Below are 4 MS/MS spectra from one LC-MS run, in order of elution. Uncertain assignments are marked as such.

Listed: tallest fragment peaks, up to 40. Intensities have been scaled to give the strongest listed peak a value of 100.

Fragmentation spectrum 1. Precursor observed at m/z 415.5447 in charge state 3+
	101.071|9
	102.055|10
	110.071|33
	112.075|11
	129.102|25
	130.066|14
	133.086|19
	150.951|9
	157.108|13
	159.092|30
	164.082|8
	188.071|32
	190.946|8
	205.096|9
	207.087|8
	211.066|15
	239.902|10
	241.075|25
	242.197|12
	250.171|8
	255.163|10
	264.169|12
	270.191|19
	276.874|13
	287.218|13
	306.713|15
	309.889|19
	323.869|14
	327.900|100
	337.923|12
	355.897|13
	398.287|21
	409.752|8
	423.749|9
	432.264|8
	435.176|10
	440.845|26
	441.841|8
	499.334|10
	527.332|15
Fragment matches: -
Candidates: not identified

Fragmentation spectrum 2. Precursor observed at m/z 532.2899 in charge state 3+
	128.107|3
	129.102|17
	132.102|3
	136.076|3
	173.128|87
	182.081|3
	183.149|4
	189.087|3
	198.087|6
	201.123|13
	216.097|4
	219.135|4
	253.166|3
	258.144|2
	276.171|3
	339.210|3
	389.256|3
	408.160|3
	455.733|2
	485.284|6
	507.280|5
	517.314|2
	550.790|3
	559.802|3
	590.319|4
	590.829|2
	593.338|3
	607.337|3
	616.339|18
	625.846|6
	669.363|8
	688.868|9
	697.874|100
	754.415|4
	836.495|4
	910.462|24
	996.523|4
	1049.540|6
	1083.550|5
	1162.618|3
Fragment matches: -
Candidates: no peptide assigned

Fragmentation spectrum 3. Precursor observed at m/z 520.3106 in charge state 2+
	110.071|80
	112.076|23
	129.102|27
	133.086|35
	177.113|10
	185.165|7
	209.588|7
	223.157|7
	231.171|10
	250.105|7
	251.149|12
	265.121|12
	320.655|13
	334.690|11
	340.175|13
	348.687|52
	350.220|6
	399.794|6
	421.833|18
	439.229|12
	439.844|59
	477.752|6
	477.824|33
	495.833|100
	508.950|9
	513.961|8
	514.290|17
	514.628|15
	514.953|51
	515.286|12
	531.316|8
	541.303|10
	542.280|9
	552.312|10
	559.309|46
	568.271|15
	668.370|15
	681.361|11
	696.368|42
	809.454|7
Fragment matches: {"H immonium": 110.071, "y2": 231.171, "b6-NH3++": 340.175, "b6++": 348.687, "HLV internal": 350.220, "STLH internal": 439.229, "a5": 531.316, "b5-H2O": 541.303, "b5-NH3": 542.280, "b5": 559.309, "a6": 668.370, "b6": 696.368, "b7": 809.454}
Candidates:
  KESTLHLVL (35%)
  anything else (65%)

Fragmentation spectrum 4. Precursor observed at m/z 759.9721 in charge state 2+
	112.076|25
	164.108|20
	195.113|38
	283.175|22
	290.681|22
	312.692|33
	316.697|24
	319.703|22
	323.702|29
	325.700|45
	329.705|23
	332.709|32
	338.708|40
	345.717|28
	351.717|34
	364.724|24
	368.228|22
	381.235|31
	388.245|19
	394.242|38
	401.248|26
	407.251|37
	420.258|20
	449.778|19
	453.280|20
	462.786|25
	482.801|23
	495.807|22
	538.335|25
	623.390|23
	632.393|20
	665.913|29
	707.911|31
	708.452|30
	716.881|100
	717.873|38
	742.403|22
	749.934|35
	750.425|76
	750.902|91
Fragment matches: -
Candidates: unidentified

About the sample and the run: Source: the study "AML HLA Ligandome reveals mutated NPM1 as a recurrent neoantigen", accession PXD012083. Material from Homo sapiens was analysed. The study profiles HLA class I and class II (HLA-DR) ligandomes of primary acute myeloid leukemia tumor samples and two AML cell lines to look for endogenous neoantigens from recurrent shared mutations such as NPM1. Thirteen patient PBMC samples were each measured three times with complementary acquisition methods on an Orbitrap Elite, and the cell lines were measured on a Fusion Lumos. The sample: material: peripheral blood mononuclear cells; clinical group: acute myeloid leukemia; extract: HLA-bound peptides (immunoprecipitation). No protease was added before measurement. Fragment ions were generated by HCD.